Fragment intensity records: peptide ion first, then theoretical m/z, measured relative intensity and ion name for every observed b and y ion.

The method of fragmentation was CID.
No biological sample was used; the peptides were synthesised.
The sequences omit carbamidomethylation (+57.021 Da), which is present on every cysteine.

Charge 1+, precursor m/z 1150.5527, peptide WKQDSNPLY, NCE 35
392.218 7 y3
443.240 8 b3
506.261 3 y4
558.267 14 b4
593.293 3 y5
645.299 8 b5
708.320 4 y6
759.342 81 b6
836.378 17 y7
856.395 9 b7
964.473 5 y8
969.479 100 b8

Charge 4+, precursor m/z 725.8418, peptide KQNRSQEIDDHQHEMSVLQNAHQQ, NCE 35
242.119 2 y4++
248.137 1 b6+++
257.161 5 b2
264.156 1 b4++
275.135 5 y2
291.151 1 b7+++
299.141 2 y5++
328.846 1 b8+++
363.170 5 y6++
367.188 1 b9+++
371.701 5 b6++
405.530 2 b10+++
412.194 23 y3
419.712 9 y7++
436.223 4 b7++
451.216 6 b11+++
469.246 4 y8++
474.558 3 y12+++
483.231 23 y4
492.765 10 b8++
493.903 3 b12+++
512.762 2 y9++
517.244 1 y13+++
527.305 3 b4
539.589 16 b13+++
550.278 19 b9++
562.930 6 y14+++
578.282 6 y10++
582.603 100 b14+++
597.274 49 y5
601.273 2 y15+++
607.792 35 b10++
614.337 3 b5
626.283 96 b15+++
655.294 74 b16+++
676.321 46 b11++
677.310 28 y17+++
688.317 77 b17+++
711.333 24 y12++
720.324 1 y18+++
725.333 1 y6
740.350 34 b12++
742.395 2 b6
763.010 13 y19+++
768.698 89 b19+++
775.362 6 y13++
806.712 45 b20+++
808.880 19 b13++
830.391 47 b21+++
838.417 88 y7
843.892 29 y14++
844.054 29 y21+++
871.438 7 b7
873.401 28 b14++
876.077 38 b22+++
901.405 34 y15++
918.764 45 b23+++
924.755 68 y23+++
937.485 15 y8
938.921 22 b15++
958.919 9 y16++
982.437 17 b16++
984.522 4 b8
1015.461 25 y17++
1024.517 52 y9
1031.972 78 b17++
1079.982 10 y18++
1088.514 27 b18++
1099.549 3 b9
1144.011 1 y19++
1152.543 5 b19++
1155.557 18 y10
1187.527 1 y20++
1209.564 4 b20++
1214.576 7 b10
1284.600 4 y11
1322.599 1 y22++
1351.635 1 b11
1377.642 1 b23++
1386.629 1 y23++
1421.659 1 y12
1479.693 1 b12
1745.795 1 b14

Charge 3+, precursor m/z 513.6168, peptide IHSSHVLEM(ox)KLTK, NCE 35
147.113 1 y1
181.126 1 y3++
213.111 2 b4++
245.173 2 y4++
248.160 2 y2
251.150 28 b2
281.640 5 b5++
318.691 6 y5++
331.174 11 b6++
338.182 3 b3
361.245 4 y3
383.212 5 y6++
387.716 6 b7++
425.214 4 b4
439.754 16 y7++
452.238 12 b8++
489.289 16 y8++
489.340 16 y4
525.755 4 b9++
557.818 3 y9++
562.273 12 b5
589.803 6 b10++
601.334 10 y10++
636.375 9 y5
644.850 100 y11++
646.345 28 b11++
661.342 10 b6
696.869 15 b12++
713.380 14 y12++
765.417 12 y6
774.426 2 b7
878.502 7 y7
903.468 1 b8
977.570 1 y8
1050.504 1 b9
1201.661 1 y10

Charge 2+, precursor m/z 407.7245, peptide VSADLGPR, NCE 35
175.119 1 y1
187.108 30 b2
221.642 1 y4++
258.145 1 b3
272.172 8 y2
279.156 1 y5++
314.674 2 y6++
329.193 47 y3
358.190 3 y7++
373.172 15 b4
442.277 23 y4
486.256 18 b5
543.277 4 b6
557.304 23 y5
628.341 100 y6
640.330 1 b7
715.373 38 y7

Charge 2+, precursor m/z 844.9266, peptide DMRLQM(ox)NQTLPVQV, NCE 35
246.145 2 y2
247.075 1 b2
345.213 1 y3
403.176 1 b3
442.266 48 y4
453.202 1 b7++
516.260 1 b4
517.231 1 b8++
555.350 4 y5
567.755 1 b9++
624.297 1 b10++
644.318 2 b5
656.398 2 y6
672.824 1 b11++
721.893 1 y12++
722.358 3 b12++
784.456 1 y7
786.387 15 b13++
787.413 7 y13++
791.354 2 b6
898.499 1 y8
905.397 1 b7
1033.455 4 b8
1045.535 1 y9
1134.503 5 b9
1173.593 1 y10
1247.587 100 b10
1286.677 1 y11
1344.640 1 b11
1442.778 1 y12
1443.708 9 b12